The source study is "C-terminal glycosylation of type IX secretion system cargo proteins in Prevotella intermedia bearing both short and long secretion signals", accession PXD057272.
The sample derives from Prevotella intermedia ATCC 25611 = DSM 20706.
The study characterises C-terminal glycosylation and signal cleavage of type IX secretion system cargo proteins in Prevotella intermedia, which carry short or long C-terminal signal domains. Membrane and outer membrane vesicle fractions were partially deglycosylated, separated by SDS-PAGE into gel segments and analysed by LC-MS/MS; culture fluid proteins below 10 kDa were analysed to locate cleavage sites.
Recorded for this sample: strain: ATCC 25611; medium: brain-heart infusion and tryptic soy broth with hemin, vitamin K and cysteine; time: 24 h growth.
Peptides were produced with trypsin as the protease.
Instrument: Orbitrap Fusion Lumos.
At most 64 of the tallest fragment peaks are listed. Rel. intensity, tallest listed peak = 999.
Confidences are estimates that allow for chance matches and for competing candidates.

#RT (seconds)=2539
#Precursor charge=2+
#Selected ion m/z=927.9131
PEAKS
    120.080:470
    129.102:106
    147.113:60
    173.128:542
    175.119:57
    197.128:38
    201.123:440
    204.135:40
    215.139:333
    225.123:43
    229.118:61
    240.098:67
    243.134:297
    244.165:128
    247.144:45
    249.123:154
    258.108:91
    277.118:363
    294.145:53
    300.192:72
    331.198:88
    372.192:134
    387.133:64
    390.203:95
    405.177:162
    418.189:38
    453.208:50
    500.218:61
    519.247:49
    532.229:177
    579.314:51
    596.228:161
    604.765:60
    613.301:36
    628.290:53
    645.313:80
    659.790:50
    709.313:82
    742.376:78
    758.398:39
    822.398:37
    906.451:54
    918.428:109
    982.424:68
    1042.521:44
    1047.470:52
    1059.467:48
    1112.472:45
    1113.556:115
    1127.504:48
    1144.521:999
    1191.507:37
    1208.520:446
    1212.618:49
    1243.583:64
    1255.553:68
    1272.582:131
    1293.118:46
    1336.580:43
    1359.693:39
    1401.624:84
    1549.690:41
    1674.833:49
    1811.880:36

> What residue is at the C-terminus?
Arginine [R].

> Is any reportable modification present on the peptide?
Yes, it is modified: carbamidomethylation on C8, carbamidomethylation on C12 and oxidation on M13.

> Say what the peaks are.
120.08 F immonium
175.12 y(1)+
215.14 a(2)+
225.12 b(2)-H2O+
243.13 b(2)+
372.19 b(3)-H2O+
387.13 internal PEC(+57.02)
390.20 b(3)+
405.18 internal FEQ
418.19 y(3)-CH4SO+
500.22 internal PEC(+57.02)L
519.25 b(4)+
532.23 y(4)-CH4SO+
596.23 y(4)+
604.77 y(9)++
613.30 internal PEC(+57.02)LI
645.31 y(5)-CH4SO+
659.79 y(10)-H2O++
709.31 y(5)+
758.40 y(6)-CH4SO+
822.40 y(6)+
918.43 y(7)-CH4SO+
982.42 y(7)+
1047.47 y(8)-CH4SO+
1144.52 y(9)-CH4SO+
1208.52 y(9)+
1272.58 y(10)-CH4SO+
1336.58 y(10)+
1401.62 y(11)-CH4SO+

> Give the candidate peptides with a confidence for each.
1) EIFEQPEC(+57.02)LINC(+57.02)M(+15.99)R (confident, 99%)
Looks chimeric with: TVVEGEGGMIHSDIFVADGKYTFSPK (3+, m/z 928.79): y(1)+ 147.11, b(2)+ 201.12, y(2)+ 244.17, b(3)+ 300.19, y(3)+ 331.20, y(5)+ 579.31, y(6)+ 742.38, y(9)+ 1042.52, y(10)+ 1113.56, y(11)+ 1212.62, y(12)+ 1359.69, y(15)+ 1674.83